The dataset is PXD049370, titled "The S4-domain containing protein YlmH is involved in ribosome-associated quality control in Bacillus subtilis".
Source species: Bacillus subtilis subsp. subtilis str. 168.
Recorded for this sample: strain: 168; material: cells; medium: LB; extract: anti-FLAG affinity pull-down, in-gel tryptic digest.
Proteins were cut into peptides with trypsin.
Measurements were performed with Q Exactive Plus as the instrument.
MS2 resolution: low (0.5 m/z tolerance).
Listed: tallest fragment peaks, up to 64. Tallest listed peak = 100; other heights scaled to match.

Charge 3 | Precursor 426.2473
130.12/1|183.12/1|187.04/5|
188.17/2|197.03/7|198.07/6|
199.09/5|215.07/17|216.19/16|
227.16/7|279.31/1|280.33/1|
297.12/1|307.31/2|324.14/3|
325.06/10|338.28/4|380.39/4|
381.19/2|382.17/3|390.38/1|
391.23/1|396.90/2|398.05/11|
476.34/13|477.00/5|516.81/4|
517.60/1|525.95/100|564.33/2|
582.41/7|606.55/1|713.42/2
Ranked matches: {"LLVTSAKPEYR": "very strong, 99%"}
Chemical formula: C58H97N15O17; Theoretical neutral mass: 1275.7187 Da; Bonds covered: 6 of 10; Species: Bacillus subtilis; Order taken from the database: T4-S5, A6-K7, P8-E9, Y10-R11
Matched peaks:
227.16	b2+
338.28	y2+
382.17	y6++
476.34	y8++
516.81	y9-H2O++
525.95	y9++
564.33	y4+
582.41	y10++